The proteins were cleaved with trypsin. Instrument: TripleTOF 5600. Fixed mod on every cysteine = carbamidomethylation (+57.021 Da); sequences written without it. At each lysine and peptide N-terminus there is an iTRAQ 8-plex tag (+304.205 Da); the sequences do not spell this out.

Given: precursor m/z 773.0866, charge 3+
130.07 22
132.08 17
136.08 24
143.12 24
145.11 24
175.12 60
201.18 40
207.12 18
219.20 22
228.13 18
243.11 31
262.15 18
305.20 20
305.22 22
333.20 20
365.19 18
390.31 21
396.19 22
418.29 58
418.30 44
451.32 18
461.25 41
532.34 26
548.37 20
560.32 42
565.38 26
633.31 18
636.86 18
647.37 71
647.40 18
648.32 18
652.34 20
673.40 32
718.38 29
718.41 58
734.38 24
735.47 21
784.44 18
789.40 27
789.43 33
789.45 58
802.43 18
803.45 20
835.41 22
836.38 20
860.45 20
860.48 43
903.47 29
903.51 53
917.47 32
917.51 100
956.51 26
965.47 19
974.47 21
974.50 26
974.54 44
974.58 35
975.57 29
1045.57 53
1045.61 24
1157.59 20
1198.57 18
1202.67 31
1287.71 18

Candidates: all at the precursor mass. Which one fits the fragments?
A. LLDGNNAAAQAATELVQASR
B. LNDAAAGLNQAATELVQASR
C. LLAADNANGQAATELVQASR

B, i.e. LNDAAAGLNQAATELVQASR. Counting the matched b and y ions gives 9 for A, 15 for B and 9 for C.

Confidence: 0.99
Peak assignments: y1+ (175.12) | y2+ (262.15) | b1+ (418.29) | y4+ (461.25) | b2+ (532.34) | y5+ (560.32) | b3+ (647.37) | y6+ (673.40) | b4+ (718.41) | y7-H2O+ (784.44) | b5+ (789.45) | y7+ (802.43) | b6+ (860.48) | b7+ (917.51) | y9-H2O+ (956.51) | y9+ (974.54) | y10+ (1045.57)